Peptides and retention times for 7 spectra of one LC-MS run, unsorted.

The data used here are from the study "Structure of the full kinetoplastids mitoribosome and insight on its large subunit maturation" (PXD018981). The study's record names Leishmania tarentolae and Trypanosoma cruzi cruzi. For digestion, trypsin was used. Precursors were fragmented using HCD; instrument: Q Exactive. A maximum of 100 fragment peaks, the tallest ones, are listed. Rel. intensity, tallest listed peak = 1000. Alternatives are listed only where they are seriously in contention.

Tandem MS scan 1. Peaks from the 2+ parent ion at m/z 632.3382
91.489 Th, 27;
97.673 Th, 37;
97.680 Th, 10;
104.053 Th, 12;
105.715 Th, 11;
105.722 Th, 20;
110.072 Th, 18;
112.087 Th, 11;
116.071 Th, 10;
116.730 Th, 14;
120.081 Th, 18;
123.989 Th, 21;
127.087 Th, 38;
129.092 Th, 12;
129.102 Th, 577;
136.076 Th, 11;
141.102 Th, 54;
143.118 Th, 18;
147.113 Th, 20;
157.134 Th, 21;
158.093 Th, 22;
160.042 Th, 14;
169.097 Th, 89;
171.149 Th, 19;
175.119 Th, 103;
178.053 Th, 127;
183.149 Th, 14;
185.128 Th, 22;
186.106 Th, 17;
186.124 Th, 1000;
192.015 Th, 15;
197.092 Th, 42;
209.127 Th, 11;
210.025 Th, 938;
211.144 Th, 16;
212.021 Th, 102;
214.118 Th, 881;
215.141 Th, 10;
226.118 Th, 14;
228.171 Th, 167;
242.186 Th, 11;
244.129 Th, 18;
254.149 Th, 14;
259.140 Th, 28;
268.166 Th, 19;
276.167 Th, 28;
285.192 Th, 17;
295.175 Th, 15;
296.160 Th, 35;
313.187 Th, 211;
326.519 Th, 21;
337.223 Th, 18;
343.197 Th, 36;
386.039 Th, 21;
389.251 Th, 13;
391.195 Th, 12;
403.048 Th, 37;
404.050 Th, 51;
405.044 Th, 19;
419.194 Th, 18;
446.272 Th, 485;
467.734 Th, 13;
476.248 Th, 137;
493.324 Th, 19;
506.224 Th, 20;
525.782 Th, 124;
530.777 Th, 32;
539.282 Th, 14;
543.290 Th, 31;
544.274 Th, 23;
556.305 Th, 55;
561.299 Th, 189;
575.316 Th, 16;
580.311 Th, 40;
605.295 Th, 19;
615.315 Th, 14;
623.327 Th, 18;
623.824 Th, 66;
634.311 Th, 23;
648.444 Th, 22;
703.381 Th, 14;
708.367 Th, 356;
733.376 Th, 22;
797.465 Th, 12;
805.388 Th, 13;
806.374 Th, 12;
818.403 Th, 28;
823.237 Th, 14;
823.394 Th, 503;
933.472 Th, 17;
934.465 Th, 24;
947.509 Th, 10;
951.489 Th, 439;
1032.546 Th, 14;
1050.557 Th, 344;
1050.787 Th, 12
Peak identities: 186.12 a2 | 214.12 b2 | 823.39 y7 | 446.27 y4 | 951.49 y8 | 708.37 y6 | 1050.56 y9 | 313.19 b3 | 561.30 y5 | 228.17 internal VK | 476.25 y8²⁺ | 525.78 y9²⁺ | 175.12 y1 | 623.82 precursor-NH3²⁺ | 556.31 b5 | 197.09 b2-NH3 | 343.20 internal VKD | 296.16 b3-NH3 | 543.29 y5-H2O | 818.40 b7 | 259.14 y2-NH3 | 276.17 y2 | 934.47 y8-NH3 | 544.27 y5-NH3 | 158.09 y1-NH3 | 506.22 internal KDFN[+0.9840] | 623.33 precursor-H2O²⁺ | 120.08 immonium F | 244.13 internal KD | 285.19 a3 | 933.47 y8-H2O | 575.32 y10²⁺ | 295.18 b3-H2O | 703.38 b6 | 539.28 b5-NH3 | 1032.55 y9-H2O | 467.73 y8-NH3²⁺ | 805.39 y7-H2O | 389.25 y3 | 391.20 internal KDF | 806.37 y7-NH3 | 112.09 immonium R-NH3 | 215.14 internal IT
Peptide candidates:
1. NVVKDFN[+0.9840]GITR 0.99
Recorded at 64.0 min

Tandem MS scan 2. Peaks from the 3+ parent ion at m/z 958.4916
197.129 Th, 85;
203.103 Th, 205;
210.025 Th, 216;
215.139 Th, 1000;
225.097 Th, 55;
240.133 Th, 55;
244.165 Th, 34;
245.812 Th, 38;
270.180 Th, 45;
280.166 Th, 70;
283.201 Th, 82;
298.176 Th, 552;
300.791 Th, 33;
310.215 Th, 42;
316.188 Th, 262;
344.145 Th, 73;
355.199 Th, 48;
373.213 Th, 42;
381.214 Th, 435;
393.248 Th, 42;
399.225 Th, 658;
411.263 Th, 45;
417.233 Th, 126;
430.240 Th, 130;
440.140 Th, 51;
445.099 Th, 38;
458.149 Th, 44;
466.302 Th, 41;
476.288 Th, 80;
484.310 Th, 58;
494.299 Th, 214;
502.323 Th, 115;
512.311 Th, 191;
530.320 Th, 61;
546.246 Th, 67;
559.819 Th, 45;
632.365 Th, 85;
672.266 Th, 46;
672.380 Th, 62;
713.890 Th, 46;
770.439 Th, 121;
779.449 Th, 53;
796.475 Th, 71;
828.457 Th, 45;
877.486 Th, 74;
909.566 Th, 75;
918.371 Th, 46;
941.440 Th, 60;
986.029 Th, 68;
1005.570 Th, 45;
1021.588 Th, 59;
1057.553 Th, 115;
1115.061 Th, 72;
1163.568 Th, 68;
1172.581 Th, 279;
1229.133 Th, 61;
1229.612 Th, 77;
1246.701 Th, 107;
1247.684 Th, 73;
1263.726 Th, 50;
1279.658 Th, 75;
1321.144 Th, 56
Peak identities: 215.14 b2 | 399.23 b4-H2O | 298.18 b3-H2O | 1172.58 y21²⁺ | 316.19 b3 | 203.10 internal TT | 512.31 b5-H2O | 430.24 y4 | 417.23 b4 | 770.44 y13²⁺ | 502.32 a5 | 1057.55 y19²⁺ | 1246.70 y11-NH3 | 197.13 b2-H2O | 632.37 y11²⁺ | 909.57 y8 | 1279.66 y23²⁺ | 877.49 y15²⁺ | 344.15 internal LN[+0.9840]D | 1115.06 y20²⁺ | 796.48 y7 | 1163.57 y21-H2O²⁺ | 530.32 b5 | 1229.13 y22²⁺ | 1021.59 y9-NH3 | 1321.14 y24-H2O²⁺ | 779.45 y7-NH3 | 1263.73 y11 | 713.89 y12²⁺
Peptide candidates:
1. TLTTLN[+0.9840]DGSTDVDLYPQELPRIPASR 0.98
Recorded at 130.2 min

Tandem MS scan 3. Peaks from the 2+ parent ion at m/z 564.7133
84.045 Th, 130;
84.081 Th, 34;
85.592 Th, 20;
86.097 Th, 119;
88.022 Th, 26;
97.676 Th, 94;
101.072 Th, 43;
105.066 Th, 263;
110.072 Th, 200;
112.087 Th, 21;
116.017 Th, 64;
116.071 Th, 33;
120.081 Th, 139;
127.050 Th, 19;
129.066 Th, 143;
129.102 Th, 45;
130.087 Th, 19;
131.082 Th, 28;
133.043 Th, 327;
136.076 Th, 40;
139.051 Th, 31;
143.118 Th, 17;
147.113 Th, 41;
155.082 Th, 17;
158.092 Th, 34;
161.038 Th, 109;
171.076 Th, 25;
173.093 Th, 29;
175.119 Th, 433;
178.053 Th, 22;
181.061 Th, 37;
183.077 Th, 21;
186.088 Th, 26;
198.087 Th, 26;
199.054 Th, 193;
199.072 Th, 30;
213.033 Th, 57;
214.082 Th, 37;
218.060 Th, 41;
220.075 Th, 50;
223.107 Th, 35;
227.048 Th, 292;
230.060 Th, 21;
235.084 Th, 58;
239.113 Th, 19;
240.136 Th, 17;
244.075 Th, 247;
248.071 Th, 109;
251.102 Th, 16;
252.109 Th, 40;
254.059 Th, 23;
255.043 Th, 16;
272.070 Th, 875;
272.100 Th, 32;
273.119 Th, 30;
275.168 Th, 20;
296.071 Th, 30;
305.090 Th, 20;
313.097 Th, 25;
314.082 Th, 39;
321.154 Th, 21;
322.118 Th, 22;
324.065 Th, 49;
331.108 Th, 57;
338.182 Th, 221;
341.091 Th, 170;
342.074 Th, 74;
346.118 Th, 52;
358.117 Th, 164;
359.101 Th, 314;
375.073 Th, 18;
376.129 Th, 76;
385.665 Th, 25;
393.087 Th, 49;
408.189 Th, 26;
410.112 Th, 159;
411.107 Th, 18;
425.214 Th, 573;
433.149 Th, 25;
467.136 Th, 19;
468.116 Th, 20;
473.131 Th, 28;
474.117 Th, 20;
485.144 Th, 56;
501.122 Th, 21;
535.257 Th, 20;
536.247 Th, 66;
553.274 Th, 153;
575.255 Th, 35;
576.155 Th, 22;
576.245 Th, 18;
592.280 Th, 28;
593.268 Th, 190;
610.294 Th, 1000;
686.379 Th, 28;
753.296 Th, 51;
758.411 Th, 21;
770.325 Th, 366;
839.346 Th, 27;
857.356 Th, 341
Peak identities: 610.29 y5 | 272.07 b2 | 425.21 y3 | 175.12 y1 | 770.33 y6 | 857.36 y7 | 133.04 a1 | 359.10 b3 | 244.08 a2 | 338.18 y2 | 593.27 y5-NH3 | 341.09 b3-H2O | 553.27 y4 | 84.05 immonium Q-NH3 | 248.07 internal SC[+57.0215] | 342.07 b3-NH3 | 536.25 y4-NH3 | 331.11 a3 | 346.12 internal C[+57.0215]GQ | 753.30 y6-NH3 | 220.08 internal SC[+57.0215]-CO | 101.07 immonium Q | 218.06 internal C[+57.0215]G | 136.08 immonium Y | 181.06 internal Q[-17.0265]S-H2O | 223.11 internal SY-CO | 158.09 y1-NH3 | 199.07 internal Q[-17.0265]S | 273.12 internal GQS | 592.28 y5-H2O | 839.35 y7-H2O | 186.09 internal GQ | 408.19 y3-NH3 | 171.08 internal Q[-17.0265]S-CO | 433.15 internal SC[+57.0215]GQ | 385.67 y6²⁺ | 254.06 b2-H2O | 576.16 b5 | 501.12 b4-H2O | 230.06 internal SC[+57.0215]-H2O | 112.09 immonium R-NH3 | 321.15 y2-NH3 | 305.09 internal SC[+57.0215]G | 535.26 y4-H2O | 251.10 internal SY | 255.04 b2-NH3
Peptide candidates:
1. C[+57.0215]Q[-17.0265]SC[+57.0215]GQSYR 0.90
Recorded at 48.8 min

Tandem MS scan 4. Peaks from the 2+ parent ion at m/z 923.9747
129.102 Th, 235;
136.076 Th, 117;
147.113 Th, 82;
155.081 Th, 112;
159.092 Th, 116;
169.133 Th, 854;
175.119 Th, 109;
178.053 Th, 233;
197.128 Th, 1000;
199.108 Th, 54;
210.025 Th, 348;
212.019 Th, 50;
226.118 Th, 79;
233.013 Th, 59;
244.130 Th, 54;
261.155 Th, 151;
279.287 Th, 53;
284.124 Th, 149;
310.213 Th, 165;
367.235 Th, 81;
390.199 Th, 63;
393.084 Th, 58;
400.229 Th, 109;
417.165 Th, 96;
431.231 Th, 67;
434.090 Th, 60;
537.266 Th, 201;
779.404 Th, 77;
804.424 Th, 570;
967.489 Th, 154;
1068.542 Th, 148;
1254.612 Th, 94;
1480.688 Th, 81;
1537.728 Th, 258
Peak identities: 197.13 b2 | 169.13 a2 | 804.42 y7 | 1537.73 y13 | 129.10 y1-H2O | 537.27 y4 | 310.21 b3 | 967.49 y8 | 261.16 y2 | 284.12 internal GPE | 1068.54 y9 | 136.08 immonium Y | 159.09 immonium W | 155.08 internal GP | 1254.61 y10 | 147.11 y1 | 367.24 b4 | 779.40 b7 | 431.23 internal YPGI | 390.20 y3 | 244.13 y2-NH3
Peptide candidates:
1. PVIGPEWTYPGIFENK 0.99
Recorded at 134.6 min

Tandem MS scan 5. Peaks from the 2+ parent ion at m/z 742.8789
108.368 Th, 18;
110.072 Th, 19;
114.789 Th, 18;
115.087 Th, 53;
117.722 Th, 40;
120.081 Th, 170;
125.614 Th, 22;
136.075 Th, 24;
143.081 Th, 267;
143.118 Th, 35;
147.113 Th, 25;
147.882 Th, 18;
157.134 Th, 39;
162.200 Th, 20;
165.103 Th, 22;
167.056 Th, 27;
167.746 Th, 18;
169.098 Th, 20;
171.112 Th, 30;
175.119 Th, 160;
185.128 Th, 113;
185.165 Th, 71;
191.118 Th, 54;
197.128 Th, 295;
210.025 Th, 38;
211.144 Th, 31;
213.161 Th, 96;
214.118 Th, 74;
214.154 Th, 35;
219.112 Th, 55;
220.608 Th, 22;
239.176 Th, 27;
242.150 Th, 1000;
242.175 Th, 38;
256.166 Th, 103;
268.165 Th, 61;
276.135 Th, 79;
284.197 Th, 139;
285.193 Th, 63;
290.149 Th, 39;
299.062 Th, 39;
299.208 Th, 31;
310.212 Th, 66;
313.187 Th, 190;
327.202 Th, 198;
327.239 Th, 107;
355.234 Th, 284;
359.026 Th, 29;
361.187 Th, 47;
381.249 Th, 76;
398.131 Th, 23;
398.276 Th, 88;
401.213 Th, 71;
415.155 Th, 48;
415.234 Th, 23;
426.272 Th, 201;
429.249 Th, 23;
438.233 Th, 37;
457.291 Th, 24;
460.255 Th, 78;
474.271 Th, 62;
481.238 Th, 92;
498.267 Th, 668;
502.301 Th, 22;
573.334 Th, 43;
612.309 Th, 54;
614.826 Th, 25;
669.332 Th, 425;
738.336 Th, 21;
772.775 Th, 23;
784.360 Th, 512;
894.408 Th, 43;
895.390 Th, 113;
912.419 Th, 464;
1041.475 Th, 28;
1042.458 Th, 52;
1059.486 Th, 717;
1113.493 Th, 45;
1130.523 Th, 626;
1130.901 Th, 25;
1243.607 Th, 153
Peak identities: 242.15 b3 | 1059.49 y9 | 498.27 y4 | 1130.52 y10 | 784.36 y7 | 912.42 y8 | 669.33 y6 | 355.23 b4 | 143.08 b2 | 426.27 b5 | 120.08 immonium F | 175.12 y1 | 1243.61 y11 | 284.20 internal AVL | 895.39 y8-NH3 | 185.13 internal LA | 327.24 a4 | 213.16 internal VL | 481.24 y4-NH3 | 398.28 a5 | 276.14 internal FQ | 460.26 internal LAFQ | 401.21 y3 | 185.17 internal VL-CO | 219.11 internal AF | 612.31 y5 | 191.12 internal AF-CO | 115.09 a2 | 1042.46 y9-NH3 | 415.16 internal QN[+0.9840]GN | 1113.49 y10-NH3 | 573.33 b6 | 894.41 y8-H2O | 157.13 internal LA-CO | 143.12 internal AV-CO | 214.15 a3 | 171.11 internal AV | 1041.48 y9-H2O
Peptide candidates:
1. AAVLAFQN[+0.9840]GNPPER 0.99
Recorded at 84.2 min

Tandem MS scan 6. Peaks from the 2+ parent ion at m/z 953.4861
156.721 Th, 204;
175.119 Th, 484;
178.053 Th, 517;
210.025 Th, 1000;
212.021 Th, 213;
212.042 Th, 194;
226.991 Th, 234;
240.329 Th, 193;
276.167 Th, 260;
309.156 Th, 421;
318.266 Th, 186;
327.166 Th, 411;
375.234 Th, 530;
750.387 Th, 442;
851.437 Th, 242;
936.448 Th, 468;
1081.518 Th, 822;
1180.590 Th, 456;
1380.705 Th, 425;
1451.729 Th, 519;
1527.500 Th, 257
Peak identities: 1081.52 y9 | 375.23 y3 | 1451.73 y13 | 175.12 y1 | 1180.59 y10 | 750.39 y6 | 1380.71 y12 | 309.16 b4-H2O | 327.17 b4 | 276.17 y2 | 851.44 y7
Peptide candidates:
1. GAPTQASLVTETPYN[+0.9840]VTR 0.98
Recorded at 97.8 min

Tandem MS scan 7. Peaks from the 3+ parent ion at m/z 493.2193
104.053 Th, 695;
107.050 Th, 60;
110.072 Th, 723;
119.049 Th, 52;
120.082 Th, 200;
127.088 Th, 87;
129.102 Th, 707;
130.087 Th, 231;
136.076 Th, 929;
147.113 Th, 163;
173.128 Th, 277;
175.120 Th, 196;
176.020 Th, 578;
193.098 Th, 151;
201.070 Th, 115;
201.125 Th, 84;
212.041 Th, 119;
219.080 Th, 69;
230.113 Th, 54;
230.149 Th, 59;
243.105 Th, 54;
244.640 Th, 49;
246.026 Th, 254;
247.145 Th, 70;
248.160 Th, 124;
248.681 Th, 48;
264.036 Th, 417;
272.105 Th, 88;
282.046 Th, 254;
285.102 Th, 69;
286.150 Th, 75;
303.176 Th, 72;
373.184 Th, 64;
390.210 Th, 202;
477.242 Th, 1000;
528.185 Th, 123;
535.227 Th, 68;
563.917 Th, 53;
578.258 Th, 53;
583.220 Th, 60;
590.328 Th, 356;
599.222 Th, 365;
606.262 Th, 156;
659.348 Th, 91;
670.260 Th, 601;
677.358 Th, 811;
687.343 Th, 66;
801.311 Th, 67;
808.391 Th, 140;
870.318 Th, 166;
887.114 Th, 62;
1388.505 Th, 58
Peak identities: 477.24 y4 | 677.36 y6 | 110.07 immonium H | 104.05 immonium M | 670.26 b7 | 599.22 b6 | 590.33 y5 | 173.13 internal SL-CO | 390.21 y3 | 175.12 y1 | 870.32 b9-H2O | 606.26 b7-CH4SO | 808.39 y7 | 528.19 b5 | 659.35 y6-H2O | 201.13 internal SL | 286.15 y2-NH3 | 303.18 y2 | 219.08 internal M[+15.9949]A | 285.10 b2 | 535.23 b6-CH4SO | 801.31 b8 | 373.18 y3-NH3
Peptide candidates:
1. HM[+15.9949]ADGAAMSLSSQR 0.90
Recorded at 45.6 min